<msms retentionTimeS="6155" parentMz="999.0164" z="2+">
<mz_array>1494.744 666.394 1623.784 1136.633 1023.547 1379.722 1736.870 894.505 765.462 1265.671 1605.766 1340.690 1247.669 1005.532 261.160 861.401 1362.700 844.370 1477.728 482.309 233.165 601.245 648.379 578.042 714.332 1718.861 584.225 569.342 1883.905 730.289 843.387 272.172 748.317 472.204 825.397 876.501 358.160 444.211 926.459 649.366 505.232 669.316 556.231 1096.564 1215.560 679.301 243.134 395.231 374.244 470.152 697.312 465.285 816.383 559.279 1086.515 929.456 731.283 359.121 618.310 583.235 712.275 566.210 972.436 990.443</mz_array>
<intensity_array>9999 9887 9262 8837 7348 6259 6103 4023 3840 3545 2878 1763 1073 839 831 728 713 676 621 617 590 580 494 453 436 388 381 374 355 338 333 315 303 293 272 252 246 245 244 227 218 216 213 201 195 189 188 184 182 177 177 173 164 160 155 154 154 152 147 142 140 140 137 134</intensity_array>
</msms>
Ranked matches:
  LFLEDNELEEVPSPLPR - secure
Formula: C90H141N21O30 | Monoisotopic mass: 1996.0153 Da | Matched intensity: 91% | Backbone bonds with an ion: 13 of 16 | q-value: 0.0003 | Protein match: Keratocan (Kera, O35367) | Residues: 127-143 | Observed mass: 1996.018 Da
What each peak is: {"y2 +PR": 272.172, "y4 +PL": 482.309, "y5 +S": 569.342, "y6 +P": 666.394, "y7 +V": 765.462, "y8 +E": 894.505, "y9 +E": 1023.547, "y10 +L": 1136.633, "y11 +E": 1265.671, "y12 +N": 1379.722, "y13 +D": 1494.744, "y14 +E": 1623.784, "y15 +L": 1736.870, "b2 +LF": 261.160, "b3 +L": 374.244, "b5 +ED": 618.310, "b7 +NE": 861.401, "y4-17": 465.285, "y6-18": 648.379, "y6-17": 649.366, "y8-18": 876.501, "y9-18": 1005.532, "y11-18": 1247.669, "y12-17": 1362.700, "y13-17": 1477.728, "y14-18": 1605.766, "y15-18": 1718.861, "b7-18": 843.387, "b7-17": 844.370, "a2": 233.165, "int(LE)": 243.134, "int(LED)": 358.160, "int(EDN)": 359.121, "int(PSPL)": 395.231, "int(LEDN)": 472.204, "int(FLED)": 505.232}

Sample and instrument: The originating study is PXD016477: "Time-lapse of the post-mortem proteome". This one is from Mus musculus. Proteolytic enzyme: trypsin. These spectra were measured on Q Exactive.